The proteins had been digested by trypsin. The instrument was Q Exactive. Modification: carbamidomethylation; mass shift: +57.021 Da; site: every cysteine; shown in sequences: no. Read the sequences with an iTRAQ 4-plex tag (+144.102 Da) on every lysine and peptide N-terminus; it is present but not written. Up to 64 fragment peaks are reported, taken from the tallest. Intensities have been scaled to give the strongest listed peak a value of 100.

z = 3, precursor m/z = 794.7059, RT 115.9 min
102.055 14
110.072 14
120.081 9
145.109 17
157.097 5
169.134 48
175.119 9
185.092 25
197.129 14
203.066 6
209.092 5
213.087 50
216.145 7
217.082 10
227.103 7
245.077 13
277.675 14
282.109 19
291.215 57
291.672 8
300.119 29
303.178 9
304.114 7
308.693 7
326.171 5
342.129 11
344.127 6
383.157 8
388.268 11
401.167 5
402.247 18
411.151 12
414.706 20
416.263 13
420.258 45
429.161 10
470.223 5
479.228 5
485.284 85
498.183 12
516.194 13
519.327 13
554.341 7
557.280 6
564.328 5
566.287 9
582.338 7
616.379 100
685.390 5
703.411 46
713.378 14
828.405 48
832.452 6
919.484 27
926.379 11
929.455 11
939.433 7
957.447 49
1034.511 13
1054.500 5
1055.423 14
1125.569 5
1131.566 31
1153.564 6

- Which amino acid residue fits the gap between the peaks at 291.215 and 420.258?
  The separation is 129.043, consistent with glutamate (E) at residue mass 129.043.

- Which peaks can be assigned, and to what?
  imm(E) (102.055); intact tag (145.109); int. SP-CO (157.097); int. PV-CO (169.134); int. SP (185.092); int. PV (197.129); int. DS (203.066); int. EP-H2O (209.092); int. PD (213.087); b1 (216.145); int. SE (217.082); int. EP (227.103); int. DE (245.077); int. PDS-H2O (282.109); y1 (291.215); int. PDS (300.119); b2 (303.178); int. SES (304.114); y4 2+ (308.693); int. EPV (326.171); int. DEP (342.129); int. PMD (344.127); a3 (388.268); int. SESP (401.167); y2-H2O (402.247); b3 (416.263); y2 (420.258); int. PDSE (429.161); b4-H3PO4 (485.284); int. PDSES (516.194); y3 (519.327); y9-H2O 2+ (557.280); y9 2+ (566.287); b5-H3PO4 (582.338); y4 (616.379); y5 (703.411); b6-H3PO4 (713.378); b7-H3PO4 (828.405); y6 (832.452); y7 (919.484); b7 (926.379); b8-H3PO4 (957.447); y8 (1034.511); b9-H3PO4 (1054.500); b8 (1055.423); y9 (1131.566); b10-H3PO4 (1153.564)

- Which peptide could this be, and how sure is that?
  1. ASLS[Phospho]PMDEPVPDSESPVEK [99%]

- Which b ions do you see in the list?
  b1, b2, b3, b7 and b8.